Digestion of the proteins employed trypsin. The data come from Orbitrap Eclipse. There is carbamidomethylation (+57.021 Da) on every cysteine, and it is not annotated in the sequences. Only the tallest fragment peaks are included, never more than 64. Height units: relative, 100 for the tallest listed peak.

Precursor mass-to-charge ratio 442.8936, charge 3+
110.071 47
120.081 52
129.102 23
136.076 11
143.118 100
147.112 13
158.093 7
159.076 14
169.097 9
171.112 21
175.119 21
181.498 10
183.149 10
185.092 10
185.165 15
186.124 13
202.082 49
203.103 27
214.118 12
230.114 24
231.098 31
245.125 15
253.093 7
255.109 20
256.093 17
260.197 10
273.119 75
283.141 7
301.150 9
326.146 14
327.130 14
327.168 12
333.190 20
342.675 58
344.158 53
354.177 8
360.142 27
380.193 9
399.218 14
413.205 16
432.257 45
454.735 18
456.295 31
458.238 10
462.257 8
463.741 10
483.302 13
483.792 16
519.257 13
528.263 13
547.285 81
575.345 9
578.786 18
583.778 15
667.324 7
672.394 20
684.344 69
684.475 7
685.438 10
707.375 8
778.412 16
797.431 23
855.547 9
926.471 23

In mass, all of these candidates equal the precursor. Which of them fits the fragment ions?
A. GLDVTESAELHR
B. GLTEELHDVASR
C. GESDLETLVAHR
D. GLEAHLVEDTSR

GLTEELHDVASR, option B. Totals of matched b and y ions: 3 for A, 13 for B, 1 for C and 3 for D.

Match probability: 99%
Fragment assignments:
175.119,y1
333.190,y3
432.257,y4
547.285,y5
684.344,y6
342.675,y6(2+)
797.431,y7
399.218,y7(2+)
926.471,y8
463.741,y8(2+)
528.263,y9(2+)
578.786,y10(2+)
171.112,b2
158.093,y1-NH3
245.125,y2-NH3
667.324,y6-NH3
454.735,y8-H2O(2+)
519.257,y9-H2O(2+)
143.118,a2
159.076,int. AS
203.103,int. TE-CO
231.098,int. TE
253.093,int. HD
360.142,int. TEE
380.193,int. ELH
110.071,immonium H